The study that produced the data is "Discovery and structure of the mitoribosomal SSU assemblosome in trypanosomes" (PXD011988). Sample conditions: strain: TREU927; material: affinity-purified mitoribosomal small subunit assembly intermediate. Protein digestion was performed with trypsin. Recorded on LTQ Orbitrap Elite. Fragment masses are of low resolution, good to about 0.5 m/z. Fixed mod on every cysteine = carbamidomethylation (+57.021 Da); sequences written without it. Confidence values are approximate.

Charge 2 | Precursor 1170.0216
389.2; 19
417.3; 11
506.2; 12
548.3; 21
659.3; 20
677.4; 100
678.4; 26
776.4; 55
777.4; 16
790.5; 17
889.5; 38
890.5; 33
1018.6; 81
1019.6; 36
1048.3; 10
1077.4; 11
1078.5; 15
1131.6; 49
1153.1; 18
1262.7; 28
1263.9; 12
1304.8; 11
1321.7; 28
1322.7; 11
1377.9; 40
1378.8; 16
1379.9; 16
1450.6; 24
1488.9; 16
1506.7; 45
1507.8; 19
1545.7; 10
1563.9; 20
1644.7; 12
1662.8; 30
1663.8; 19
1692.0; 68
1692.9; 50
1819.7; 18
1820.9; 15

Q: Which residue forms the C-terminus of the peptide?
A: Residue: arginine (R).

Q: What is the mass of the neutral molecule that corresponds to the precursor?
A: Taking the proton mass 1.00728 off the m/z and then multiplying by 2 gives 2338.029 Da.

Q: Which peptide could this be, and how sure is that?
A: CDLMQGQEDMIELVEMELR
Assignment confidence: confident

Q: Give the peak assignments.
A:
389.2	b3
417.3	y3
548.3	y4
659.3	y5-18
677.4	y5
678.4	y5 iso1
776.4	y6
777.4	y6 iso1
889.5	y7
1018.6	y8
1019.6	y8 iso1
1077.4	b9
1131.6	y9
1262.7	y10
1263.9	y10 iso1
1377.9	y11
1378.8	y11 iso1
1450.6	b12
1506.7	y12
1507.8	y12 iso1
1545.7	b13-18
1644.7	b14-18
1662.8	b14
1663.8	b14 iso1
1692.0	y14
1692.9	y14 iso1

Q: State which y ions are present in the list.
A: y3, y4, y5, y6, y7, y8, y9, y10, y11, y12 and y14.

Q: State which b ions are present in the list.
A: b3, b9, b12 and b14.